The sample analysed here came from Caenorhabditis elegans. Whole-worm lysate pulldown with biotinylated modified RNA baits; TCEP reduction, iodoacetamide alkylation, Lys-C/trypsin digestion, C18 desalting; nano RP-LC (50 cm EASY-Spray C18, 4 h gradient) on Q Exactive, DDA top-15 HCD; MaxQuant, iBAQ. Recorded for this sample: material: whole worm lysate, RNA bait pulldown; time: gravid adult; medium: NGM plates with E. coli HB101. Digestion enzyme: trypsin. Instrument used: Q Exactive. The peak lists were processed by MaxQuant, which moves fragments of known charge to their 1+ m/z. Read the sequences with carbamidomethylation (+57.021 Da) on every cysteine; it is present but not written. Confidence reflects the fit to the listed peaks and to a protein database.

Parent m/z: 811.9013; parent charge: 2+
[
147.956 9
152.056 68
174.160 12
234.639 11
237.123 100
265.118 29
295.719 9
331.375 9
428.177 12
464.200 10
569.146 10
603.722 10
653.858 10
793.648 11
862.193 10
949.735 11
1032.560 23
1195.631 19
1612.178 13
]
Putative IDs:
  TYYYTLQLLDDSK (probable)
Elemental formula: C75H111N15O25
Theoretical neutral mass: 1621.7876 Da
Precursor mass error: +0.3 ppm
Intensity explained: 50%
Protein: BAAT_C domain-containing protein (CELE_T05E7.1, O01862)
Protein positions: 98-110
Protein's organism: Caenorhabditis elegans
Fragment ions: 237.123: a2, 265.118: b2, 428.177: b3, 464.200: y4, 1032.560: y9, 1195.631: y10